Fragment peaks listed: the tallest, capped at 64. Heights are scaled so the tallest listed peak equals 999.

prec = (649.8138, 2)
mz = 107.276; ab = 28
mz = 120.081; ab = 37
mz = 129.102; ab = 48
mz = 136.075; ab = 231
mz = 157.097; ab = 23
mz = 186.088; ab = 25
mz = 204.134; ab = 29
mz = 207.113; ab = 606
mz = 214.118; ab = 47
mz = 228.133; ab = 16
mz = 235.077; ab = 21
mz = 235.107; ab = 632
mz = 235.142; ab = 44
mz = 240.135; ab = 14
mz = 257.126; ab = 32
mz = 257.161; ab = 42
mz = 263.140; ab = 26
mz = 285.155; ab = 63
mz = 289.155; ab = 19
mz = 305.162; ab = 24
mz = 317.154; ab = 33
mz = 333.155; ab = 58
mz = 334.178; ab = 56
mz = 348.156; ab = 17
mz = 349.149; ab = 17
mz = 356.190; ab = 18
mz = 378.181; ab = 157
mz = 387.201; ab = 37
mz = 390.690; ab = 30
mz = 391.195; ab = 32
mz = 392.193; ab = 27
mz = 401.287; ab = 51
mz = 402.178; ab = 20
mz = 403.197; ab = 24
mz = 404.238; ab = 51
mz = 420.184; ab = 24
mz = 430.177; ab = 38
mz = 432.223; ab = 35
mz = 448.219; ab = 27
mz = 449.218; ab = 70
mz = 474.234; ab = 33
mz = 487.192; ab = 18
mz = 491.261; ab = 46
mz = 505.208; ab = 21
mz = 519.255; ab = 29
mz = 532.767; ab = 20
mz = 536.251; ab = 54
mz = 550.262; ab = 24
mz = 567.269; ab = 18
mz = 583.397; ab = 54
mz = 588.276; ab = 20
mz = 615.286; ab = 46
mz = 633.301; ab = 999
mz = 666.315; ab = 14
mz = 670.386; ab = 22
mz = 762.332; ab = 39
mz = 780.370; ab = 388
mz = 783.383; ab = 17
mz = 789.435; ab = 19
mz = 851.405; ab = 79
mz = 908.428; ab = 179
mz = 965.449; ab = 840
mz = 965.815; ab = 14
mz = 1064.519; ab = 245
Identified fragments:
120.081 imm(F)
129.102 y1-H2O
136.075 imm(Y)
157.097 int. VG
186.088 int. GGA
204.134 y2
207.113 a2
214.118 int. VGG
235.107 b2
235.142 int. YV-CO
263.140 int. YV
285.155 int. VGGA
317.154 y6^2+
333.155 int. GGAF
334.178 b3
378.181 y3
390.690 y7^2+
391.195 b4
403.197 int. AFPS
430.177 int. PSAC[+71.0371]
448.219 b5
449.218 y4
491.261 a6
519.255 b6
532.767 y11^2+
536.251 y5
615.286 y6-H2O
633.301 y6
780.370 y7
851.405 y8
908.428 y9
965.449 y10
1064.519 y11
Proposed sequence: AYVGGAFPSAC[+71.0371]GK - 90%
Formula: C58H87N15O17S
Theoretical neutral mass: 1297.6125 Da
Mass error: +0.4 ppm
Share of listed intensity explained: 87%
Protein's organism: Akkermansia muciniphila
Observed mass: 1297.613 Da
Residues the ladder does not order: A1-Y2, G12-K13

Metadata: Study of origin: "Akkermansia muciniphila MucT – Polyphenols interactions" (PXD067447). Sample origin: Akkermansia muciniphila ATCC BAA-835. Recorded for this sample: strain: MucT (ATCC BAA-835); material: cells; medium: basal medium; treatment: vehicle control; time: 21 h. Digested with trypsin. The instrument was Orbitrap Exploris 480, and the fragmentation method was HCD.